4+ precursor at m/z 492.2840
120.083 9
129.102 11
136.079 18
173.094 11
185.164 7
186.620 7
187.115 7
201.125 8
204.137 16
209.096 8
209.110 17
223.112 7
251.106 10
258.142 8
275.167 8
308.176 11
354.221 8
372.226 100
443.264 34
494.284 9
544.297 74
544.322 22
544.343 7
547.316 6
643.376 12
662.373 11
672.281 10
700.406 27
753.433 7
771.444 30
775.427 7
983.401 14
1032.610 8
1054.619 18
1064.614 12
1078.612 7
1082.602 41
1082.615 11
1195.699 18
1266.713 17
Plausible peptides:
  AHVTKPVVSYIAGVTAPAGK: 0.90
Modifications: none | Molecular formula: C90H148N24O25 | Calculated monoisotopic mass: 1965.1047 Da | Precursor error: +1.1 ppm | Explained intensity: 65% | Cleavages seen: 10 of 19 | Measured neutral mass: 1965.107 Da
Fragment ions: 129.102 (y1-H2O), 136.079 (Y immonium), 173.094 (int(TA)), 186.620 (y4++), 201.125 (int(VT)), 204.137 (y2), 251.106 (int(SY)), 258.142 (y3-NH3), 275.167 (y3), 308.176 (b3), 372.226 (y4), 443.264 (y5), 544.322 (y6), 643.376 (y7), 662.373 (b13++), 700.406 (y8), 753.433 (y9-H2O), 771.444 (y9), 1064.614 (b10-H2O), 1082.602 (b10), 1195.699 (b11), 1266.713 (b12)

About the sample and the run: Digestion protease: trypsin. Run on Orbitrap Fusion.